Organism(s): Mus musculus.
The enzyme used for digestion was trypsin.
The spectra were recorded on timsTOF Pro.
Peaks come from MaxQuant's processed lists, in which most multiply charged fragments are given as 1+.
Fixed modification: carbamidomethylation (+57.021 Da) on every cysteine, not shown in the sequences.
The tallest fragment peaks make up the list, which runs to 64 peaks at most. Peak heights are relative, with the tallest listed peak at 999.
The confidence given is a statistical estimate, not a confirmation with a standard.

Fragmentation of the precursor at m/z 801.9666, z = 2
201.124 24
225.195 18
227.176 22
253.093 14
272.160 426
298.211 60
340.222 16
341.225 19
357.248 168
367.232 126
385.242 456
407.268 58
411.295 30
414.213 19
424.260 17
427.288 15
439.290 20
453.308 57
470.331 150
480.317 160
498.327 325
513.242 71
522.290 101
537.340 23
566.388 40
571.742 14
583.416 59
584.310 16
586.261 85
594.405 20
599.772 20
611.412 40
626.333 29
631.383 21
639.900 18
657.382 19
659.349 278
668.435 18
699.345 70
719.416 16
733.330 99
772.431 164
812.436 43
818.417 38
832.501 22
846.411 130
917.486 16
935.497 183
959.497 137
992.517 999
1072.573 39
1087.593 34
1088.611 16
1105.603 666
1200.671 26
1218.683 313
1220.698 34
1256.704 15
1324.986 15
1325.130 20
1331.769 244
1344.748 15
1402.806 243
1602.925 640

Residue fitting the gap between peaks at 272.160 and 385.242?
The interval measures 113.082 and matches leucine or isoleucine (L/I), residue mass 113.084.

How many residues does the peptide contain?
A total of 14 residues.

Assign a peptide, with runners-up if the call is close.
SLALLLGYLHDFLK
Confidence in the match: 0.99

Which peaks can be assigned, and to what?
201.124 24 b_2
225.195 18 ?
227.176 22 int LL
253.093 14 int HD
272.160 426 b_3
298.211 60 int LAL
340.222 16 ?
341.225 19 ?
357.248 168 a_4
367.232 126 b_4-H2O
385.242 456 b_4
407.268 58 y_3
411.295 30 int LALL
414.213 19 int YLH
424.260 17 ?
427.288 15 ?
439.290 20 ?
453.308 57 ?
470.331 150 a_5
480.317 160 b_5-H2O
498.327 325 b_5
513.242 71 int LHDF
522.290 101 y_4
537.340 23 ?
566.388 40 ?
571.742 14 ?
583.416 59 a_6
584.310 16 ?
586.261 85 ?
594.405 20 ?
599.772 20 ?
611.412 40 b_6
626.333 29 ?
631.383 21 ?
639.900 18 ?
657.382 19 y_11-H2O^2+
659.349 278 y_5
668.435 18 b_7
699.345 70 ?
719.416 16 ?
733.330 99 ?
772.431 164 y_6
812.436 43 ?
818.417 38 ?
832.501 22 ?
846.411 130 ?
917.486 16 y_7-H2O
935.497 183 y_7
959.497 137 ?
992.517 999 y_8
1072.573 39 ?
1087.593 34 y_9-H2O
1088.611 16 ?
1105.603 666 y_9
1200.671 26 y_10-H2O
1218.683 313 y_10
1220.698 34 ?
1256.704 15 ?
1324.986 15 ?
1325.130 20 ?
1331.769 244 y_11
1344.748 15 ?
1402.806 243 y_12
1602.925 640 p

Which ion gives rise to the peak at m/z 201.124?
You are looking at b_2 at m/z 201.124, which corresponds to the first 2 residues (SL), charge 1+.

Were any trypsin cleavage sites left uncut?
Missed cleavages: none.

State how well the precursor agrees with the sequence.
The calculated m/z comes out at 801.9663, for an error of +0.3 ppm.